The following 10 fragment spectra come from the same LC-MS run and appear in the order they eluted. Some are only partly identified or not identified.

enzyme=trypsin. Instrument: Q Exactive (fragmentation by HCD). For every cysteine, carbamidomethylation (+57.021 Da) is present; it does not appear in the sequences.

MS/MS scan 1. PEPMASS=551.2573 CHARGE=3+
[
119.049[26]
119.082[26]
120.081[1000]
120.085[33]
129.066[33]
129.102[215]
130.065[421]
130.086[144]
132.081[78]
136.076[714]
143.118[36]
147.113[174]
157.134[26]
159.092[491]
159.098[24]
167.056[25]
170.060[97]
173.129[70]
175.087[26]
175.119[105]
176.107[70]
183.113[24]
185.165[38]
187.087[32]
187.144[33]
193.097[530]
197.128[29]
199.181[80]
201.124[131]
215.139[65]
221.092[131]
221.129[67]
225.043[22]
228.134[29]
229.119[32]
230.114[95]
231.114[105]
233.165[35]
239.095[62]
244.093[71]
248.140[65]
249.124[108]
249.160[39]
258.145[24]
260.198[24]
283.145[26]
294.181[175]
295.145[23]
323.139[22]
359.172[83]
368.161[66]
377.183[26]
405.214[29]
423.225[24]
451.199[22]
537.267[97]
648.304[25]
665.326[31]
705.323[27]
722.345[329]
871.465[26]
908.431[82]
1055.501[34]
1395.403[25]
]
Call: GYFTQFWGQNQ[Deamidated]FK - high / GYFTQFWGQN[Deamidated]QFK - very low
The site of the modification is ambiguous.
Modifications: deamidation on Q11
Chemical formula: C80H102N18O21
Mass error: +2.0 ppm
Matched intensity: 71%
Cleavages seen: 10 of 12
Matched peaks, taking the likeliest candidate:
120.081,imm F
129.102,y1-H2O
130.086,y1-NH3
136.076,imm Y
147.113,y1
159.092,imm W
193.097,a2
221.092,b2
221.129,internal FT-CO
230.114,internal TQ
231.114,internal FT-H2O
244.093,internal NQ[Deamidated]
249.124,internal FT
294.181,y2
359.172,internal FTQ-H2O
368.161,b3
377.183,internal FTQ
405.214,y3-H2O
423.225,y3
451.199,b4-H2O
537.267,y4
648.304,y5-NH3
665.326,y5
705.323,y6-NH3
722.345,y6
908.431,y7
1055.501,y8

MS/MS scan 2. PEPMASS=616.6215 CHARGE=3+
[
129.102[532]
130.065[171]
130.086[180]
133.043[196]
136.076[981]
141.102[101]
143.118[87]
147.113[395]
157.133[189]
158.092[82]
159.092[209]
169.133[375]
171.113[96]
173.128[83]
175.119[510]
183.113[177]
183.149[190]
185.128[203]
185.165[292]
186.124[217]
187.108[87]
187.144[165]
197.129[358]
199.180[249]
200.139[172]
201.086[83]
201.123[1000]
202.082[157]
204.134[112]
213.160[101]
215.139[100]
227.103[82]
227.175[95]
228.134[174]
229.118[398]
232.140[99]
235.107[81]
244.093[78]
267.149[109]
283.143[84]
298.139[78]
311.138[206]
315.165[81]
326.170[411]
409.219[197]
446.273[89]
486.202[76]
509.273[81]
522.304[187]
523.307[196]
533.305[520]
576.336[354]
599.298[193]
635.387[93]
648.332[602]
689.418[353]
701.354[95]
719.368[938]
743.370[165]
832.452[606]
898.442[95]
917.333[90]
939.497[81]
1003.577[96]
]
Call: N[Deamidated]GDGSPVECVIADSTIGR - moderate
Matched peaks:
133.043,imm C(cam)
158.092,y1-NH3
175.119,y1
232.140,y2
326.170,internal PVE
446.273,y4
486.202,internal PVEC
533.305,y5
648.332,y6
701.354,y7-H2O
719.368,y7
743.370,y14-H2O^2
832.452,y8
917.333,b9

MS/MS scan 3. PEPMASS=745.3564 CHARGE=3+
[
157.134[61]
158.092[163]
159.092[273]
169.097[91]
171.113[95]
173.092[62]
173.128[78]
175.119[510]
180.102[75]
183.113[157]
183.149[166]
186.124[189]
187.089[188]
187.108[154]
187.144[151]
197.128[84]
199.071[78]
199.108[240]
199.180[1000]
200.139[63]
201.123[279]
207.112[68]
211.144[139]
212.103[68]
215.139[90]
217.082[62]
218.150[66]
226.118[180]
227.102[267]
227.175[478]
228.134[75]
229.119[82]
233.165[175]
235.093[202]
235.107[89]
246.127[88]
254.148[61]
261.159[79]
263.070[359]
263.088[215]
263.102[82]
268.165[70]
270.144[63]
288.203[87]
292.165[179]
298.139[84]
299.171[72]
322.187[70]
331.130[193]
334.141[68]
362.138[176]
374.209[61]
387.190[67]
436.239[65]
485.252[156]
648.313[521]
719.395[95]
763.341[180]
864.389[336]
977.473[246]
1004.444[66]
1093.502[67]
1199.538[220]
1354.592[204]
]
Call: LIM[Oxidation]DVYKDFDITDYYFR with an M+1 precursor - very high
Modifications: oxidation on M3
Chemical formula: C105H149N21O31S
Matched intensity: 39%
Cleavages seen: 10 of 16
Matched peaks:
158.092,y1-NH3
175.119,y1
199.180,a2
227.175,b2
322.187,y2
362.138,internal M[Oxidation]DV
374.209,b3
485.252,y3
648.313,y4
763.341,y5
864.389,y6
977.473,y7
1354.592,y10

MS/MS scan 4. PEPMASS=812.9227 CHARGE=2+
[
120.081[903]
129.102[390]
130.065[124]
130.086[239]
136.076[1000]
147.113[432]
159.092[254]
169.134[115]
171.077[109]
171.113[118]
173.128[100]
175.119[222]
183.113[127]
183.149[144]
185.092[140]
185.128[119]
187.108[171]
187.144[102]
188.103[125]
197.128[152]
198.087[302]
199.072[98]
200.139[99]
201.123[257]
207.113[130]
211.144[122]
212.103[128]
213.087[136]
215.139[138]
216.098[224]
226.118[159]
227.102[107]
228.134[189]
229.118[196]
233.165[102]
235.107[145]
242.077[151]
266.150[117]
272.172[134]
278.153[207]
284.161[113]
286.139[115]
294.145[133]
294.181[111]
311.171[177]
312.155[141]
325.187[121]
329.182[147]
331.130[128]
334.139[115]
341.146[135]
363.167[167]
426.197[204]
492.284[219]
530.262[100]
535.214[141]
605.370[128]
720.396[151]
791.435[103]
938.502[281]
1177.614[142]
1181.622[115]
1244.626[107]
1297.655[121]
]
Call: QSLN[Deamidated]GSVFADITLMK - low / QSLNGSVFADITLMK with an M+1 precursor - very low
A deamidated peptide is hard to tell from a heavier isotope of the unmodified one.
Matched peaks, taking the likeliest candidate:
120.081,imm F
129.102,y1-H2O
130.086,y1-NH3
147.113,y1
188.103,a2
198.087,b2-H2O
199.072,b2-NH3
216.098,b2
278.153,y2
286.139,internal LN[Deamidated]G
311.171,b3-H2O
312.155,b3-NH3
329.182,b3
334.139,internal FAD
426.197,b4-H2O
492.284,y4
605.370,y5
720.396,y6
791.435,y7
938.502,y8
1181.622,y11

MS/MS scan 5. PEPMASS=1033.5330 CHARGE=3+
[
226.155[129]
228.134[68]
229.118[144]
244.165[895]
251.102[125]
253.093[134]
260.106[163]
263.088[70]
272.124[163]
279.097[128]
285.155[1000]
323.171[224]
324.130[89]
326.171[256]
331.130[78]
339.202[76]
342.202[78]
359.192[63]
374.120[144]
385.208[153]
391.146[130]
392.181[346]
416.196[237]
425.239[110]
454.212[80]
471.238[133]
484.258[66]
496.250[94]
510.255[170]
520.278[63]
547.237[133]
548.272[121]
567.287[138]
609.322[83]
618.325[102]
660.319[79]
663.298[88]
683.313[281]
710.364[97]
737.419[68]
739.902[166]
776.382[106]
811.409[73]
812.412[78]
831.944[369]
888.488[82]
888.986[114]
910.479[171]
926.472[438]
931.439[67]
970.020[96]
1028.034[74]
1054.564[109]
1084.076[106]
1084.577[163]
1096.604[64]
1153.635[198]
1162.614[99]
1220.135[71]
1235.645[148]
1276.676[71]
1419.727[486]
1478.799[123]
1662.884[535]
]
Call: GVQMMLDGVIDYLPSPLDVKPYVAHDPK with an M+1 precursor - very high
Modifications: none
Chemical formula: C141H221N33O41S2
Matched intensity: 76%
Cleavages seen: 16 of 27
Matched peaks:
226.155,y2-H2O
228.134,internal VQ
229.118,internal LD
244.165,y2
251.102,internal DY-CO
253.093,internal HD
260.106,internal QM
263.088,internal MM
272.124,internal DGV
279.097,internal DY
285.155,b3
324.130,internal AHD
326.171,internal PLD
359.192,y3
385.208,internal LDGV
391.146,internal QMM
392.181,internal IDY
416.196,b4
425.239,internal PLDV
471.238,internal YVAH
496.250,y4
510.255,internal PSPLD
547.237,b5
567.287,y5
609.322,internal PSPLDV
660.319,b6
683.313,internal PYVAHD
739.902,y13^2
811.409,y7-H2O
812.412,y7-H2O iso1
831.944,y15^2
888.488,y16^2
888.986,y16^2 iso1
926.472,y8
931.439,b9
970.020,y17^2
1054.564,y9
1084.076,y19^2
1084.577,y19^2 iso1
1153.635,y10
1478.799,y13
1662.884,y15

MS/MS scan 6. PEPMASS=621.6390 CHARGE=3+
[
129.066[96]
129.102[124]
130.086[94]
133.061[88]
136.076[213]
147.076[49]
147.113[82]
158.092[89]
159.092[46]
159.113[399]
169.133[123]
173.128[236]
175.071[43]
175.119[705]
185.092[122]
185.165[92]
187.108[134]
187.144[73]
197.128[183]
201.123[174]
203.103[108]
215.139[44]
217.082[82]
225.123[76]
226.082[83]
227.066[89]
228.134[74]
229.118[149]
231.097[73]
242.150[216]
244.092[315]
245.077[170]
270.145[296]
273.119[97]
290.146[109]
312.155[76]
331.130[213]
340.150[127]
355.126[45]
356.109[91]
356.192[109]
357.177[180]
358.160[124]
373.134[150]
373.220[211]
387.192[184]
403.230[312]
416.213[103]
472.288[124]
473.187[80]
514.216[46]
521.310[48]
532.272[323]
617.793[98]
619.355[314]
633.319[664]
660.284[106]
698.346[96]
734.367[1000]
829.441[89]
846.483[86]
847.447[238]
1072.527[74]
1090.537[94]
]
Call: SSIQDEIN[Deamidated]QLTTEIDR - moderate / SSIQDEINQ[Deamidated]LTTEIDR - very low
Matched peaks, taking the likeliest candidate:
147.076,a2
158.092,y1-NH3
173.128,internal SI-CO
175.071,b2
175.119,y1
185.092,internal TT-H2O
187.144,internal LT-CO
197.128,internal LT-H2O
201.123,internal SI
203.103,internal TT
215.139,internal LT
217.082,internal DE-CO
227.066,internal DE-H2O
229.118,internal IN[Deamidated]
231.097,internal TE
242.150,internal IQ
244.092,internal QD
245.077,internal DE
270.145,b3-H2O
273.119,y2-NH3
290.146,y2
340.150,internal DEI-H2O
355.126,internal QDE-H2O
357.177,internal IQD
358.160,internal DEI
373.134,internal QDE
403.230,y3
416.213,b4
473.187,internal DEIN[Deamidated]
514.216,b5-NH3
532.272,y4
633.319,y5
660.284,b6
734.367,y6
829.441,y7-H2O
847.447,y7
1072.527,y9-H2O
1090.537,y9

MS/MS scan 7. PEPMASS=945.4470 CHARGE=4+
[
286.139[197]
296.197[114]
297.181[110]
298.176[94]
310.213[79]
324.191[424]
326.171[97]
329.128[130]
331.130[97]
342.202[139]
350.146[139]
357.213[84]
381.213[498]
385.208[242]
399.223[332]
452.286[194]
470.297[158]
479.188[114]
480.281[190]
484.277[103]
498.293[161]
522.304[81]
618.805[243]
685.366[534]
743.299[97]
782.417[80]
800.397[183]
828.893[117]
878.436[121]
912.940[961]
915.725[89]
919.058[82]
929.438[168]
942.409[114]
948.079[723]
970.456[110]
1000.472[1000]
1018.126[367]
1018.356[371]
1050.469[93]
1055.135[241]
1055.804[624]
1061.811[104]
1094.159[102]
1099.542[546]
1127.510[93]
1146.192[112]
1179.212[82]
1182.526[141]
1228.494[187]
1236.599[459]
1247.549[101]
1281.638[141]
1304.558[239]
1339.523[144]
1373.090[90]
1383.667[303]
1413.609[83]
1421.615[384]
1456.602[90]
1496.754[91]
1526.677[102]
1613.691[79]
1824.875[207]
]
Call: EIVGVVEPLPHDETYCDPACLFHVAEDYSFIR with an M+1 precursor - very high
Modifications: only the fixed ones
Chemical formula: C170H249N41O53S2
Matched intensity: 73%
Cleavages seen: 22 of 31
Matched peaks:
324.191,b3-H2O
326.171,internal VEP
329.128,internal PAC
342.202,b3
350.146,internal PHD
381.213,b4-H2O
385.208,internal GVVE
399.223,b4
470.297,a5
479.188,internal PHDE
480.281,b5-H2O
498.293,b5
522.304,y4
618.805,y10^2
685.366,y5
743.299,internal PHDETY
800.397,y6
828.893,y13^2
912.940,y15^2
915.725,y22^3
929.438,y7
948.079,y23^3
970.456,y16^2
1000.472,y8
1018.126,y25^3
1050.469,y17^2
1094.159,y27^3
1099.542,y9
1146.192,y29^3
1179.212,y30^3
1182.526,y19^2
1236.599,y10
1304.558,y21^2
1373.090,y22^2
1383.667,y11
1421.615,y23^2
1496.754,y12
1526.677,y25^2
1824.875,y15

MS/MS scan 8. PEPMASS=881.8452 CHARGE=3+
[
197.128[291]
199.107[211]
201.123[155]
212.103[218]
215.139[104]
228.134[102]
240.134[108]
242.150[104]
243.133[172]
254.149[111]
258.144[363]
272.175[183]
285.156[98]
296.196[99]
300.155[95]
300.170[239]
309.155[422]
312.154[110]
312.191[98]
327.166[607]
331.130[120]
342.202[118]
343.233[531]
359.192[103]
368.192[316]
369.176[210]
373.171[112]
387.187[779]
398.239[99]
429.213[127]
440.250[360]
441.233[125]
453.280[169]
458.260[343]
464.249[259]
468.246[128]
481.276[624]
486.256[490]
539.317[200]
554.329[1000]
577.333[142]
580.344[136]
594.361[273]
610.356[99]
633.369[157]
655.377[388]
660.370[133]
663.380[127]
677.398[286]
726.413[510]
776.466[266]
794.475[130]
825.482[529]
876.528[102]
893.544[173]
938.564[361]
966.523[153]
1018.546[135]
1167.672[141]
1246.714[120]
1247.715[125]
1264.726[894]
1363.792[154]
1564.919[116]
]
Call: SGIEVPVGNIITVVPTQLVATPNPVK with an M+1 precursor - very high
Modifications: none
Chemical formula: C120H204N30O36
Matched intensity: 78%
Cleavages seen: 13 of 25
Matched peaks:
197.128,internal VP
199.107,internal PT
201.123,internal TV
212.103,internal PN
215.139,internal IT
228.134,internal NI
240.134,b3-H2O
242.150,internal QL
243.133,internal IE
254.149,internal PVG
258.144,b3
285.156,internal GNI
296.196,internal VPV
300.155,internal GIE
309.155,internal PNP
327.166,internal PTQ
342.202,internal IEV
343.233,y3
359.192,a4
368.192,internal PVGN
369.176,b4-H2O
387.187,b4
398.239,internal GNII
440.250,y4-NH3
458.260,a5
468.246,b5-H2O
481.276,internal PVGNI
486.256,b5
539.317,internal PTQLV
554.329,y5
594.361,internal PVGNII
610.356,internal PTQLVA
655.377,y6
726.413,y7
825.482,y8
938.564,y9
966.523,b10
1167.672,y11
1246.714,y12-H2O
1247.715,y12-H2O iso1
1264.726,y12
1363.792,y13

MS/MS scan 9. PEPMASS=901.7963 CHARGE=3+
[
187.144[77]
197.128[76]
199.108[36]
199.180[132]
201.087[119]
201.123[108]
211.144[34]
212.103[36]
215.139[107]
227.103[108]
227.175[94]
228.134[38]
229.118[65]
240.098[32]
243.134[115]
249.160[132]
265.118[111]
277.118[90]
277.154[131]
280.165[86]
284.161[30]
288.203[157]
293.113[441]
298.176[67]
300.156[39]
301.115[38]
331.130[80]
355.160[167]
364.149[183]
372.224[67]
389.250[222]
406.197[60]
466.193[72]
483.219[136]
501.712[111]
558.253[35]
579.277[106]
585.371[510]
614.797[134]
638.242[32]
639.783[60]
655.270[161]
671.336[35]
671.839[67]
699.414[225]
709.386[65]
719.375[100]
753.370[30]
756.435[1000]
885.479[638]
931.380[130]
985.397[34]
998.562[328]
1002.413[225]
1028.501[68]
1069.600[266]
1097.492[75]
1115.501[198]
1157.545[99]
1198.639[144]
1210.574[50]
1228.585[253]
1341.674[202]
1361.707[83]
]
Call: ILPEQQGDFEALYEALEGNPVTIR with an M+1 precursor - very high
Modifications: none
Chemical formula: C121H188N30O40
Matched intensity: 81%
Cleavages seen: 15 of 23
Matched peaks:
187.144,internal TI-CO
197.128,internal PV
199.108,internal PE-CO
199.180,a2
201.087,internal EA
201.123,internal VT
211.144,internal LP
212.103,internal NP
215.139,internal TI
227.103,internal PE
227.175,b2
243.134,internal LE
249.160,internal LY-CO
265.118,internal YE-CO
277.118,internal FE
277.154,internal LY
280.165,internal PVT-H2O
288.203,y2
293.113,internal YE
298.176,internal PVT
300.156,internal LEG
301.115,internal QGD
355.160,internal PEQ
364.149,internal YEA
372.224,y3-NH3
389.250,y3
406.197,internal LYE
483.219,internal PEQQ
585.371,y5
655.270,internal PEQQGD
699.414,y6
709.386,b6
756.435,y7
885.479,y8
998.562,y9
1028.501,b9
1069.600,y10
1157.545,b10
1198.639,y11
1210.574,b11-H2O
1228.585,b11
1341.674,b12
1361.707,y12

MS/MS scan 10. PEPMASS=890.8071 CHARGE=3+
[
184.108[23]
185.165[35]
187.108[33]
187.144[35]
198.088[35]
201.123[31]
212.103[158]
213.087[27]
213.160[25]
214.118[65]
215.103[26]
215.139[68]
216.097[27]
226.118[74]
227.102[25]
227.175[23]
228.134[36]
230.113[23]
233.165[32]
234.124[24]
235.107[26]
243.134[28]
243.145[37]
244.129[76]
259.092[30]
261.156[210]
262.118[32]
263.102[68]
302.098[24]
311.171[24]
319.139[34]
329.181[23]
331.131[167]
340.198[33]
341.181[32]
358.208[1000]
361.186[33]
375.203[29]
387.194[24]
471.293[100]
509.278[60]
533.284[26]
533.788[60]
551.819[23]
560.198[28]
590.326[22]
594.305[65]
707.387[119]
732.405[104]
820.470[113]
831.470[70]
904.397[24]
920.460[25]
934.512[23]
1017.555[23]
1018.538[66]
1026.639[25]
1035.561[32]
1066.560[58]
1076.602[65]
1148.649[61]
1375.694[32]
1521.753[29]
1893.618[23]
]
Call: KNGFFLLNTIFDGEELVNFIPNK with an M+1 precursor - very high
Modifications: none
Chemical formula: C126H189N29O35
Matched intensity: 80%
Cleavages seen: 12 of 22
Matched peaks:
184.108,internal PN-CO
185.165,internal LV-CO
187.144,internal TI-CO
198.088,internal NT-H2O
212.103,internal PN
213.160,internal LV
214.118,internal VN
215.139,internal TI
216.097,internal NT
226.118,b2-NH3
227.175,internal LL
228.134,internal LN
234.124,internal NF-CO
235.107,internal FD-CO
243.134,internal EL
243.145,b2
244.129,y2-NH3
259.092,internal EE
261.156,y2
262.118,internal NF
263.102,internal FD
302.098,internal DGE
311.171,internal LNT-H2O
319.139,internal NGF
329.181,internal LNT
340.198,y3-H2O
341.181,y3-NH3
358.208,y3
361.186,internal VNF
375.203,internal NFI
471.293,y4
509.278,b9-H2O^2
594.305,b5
707.387,b6
732.405,y6
820.470,b7
831.470,y7
934.512,b8
1017.555,b9-H2O
1018.538,b9-NH3
1035.561,b9
1148.649,b10
1521.753,y13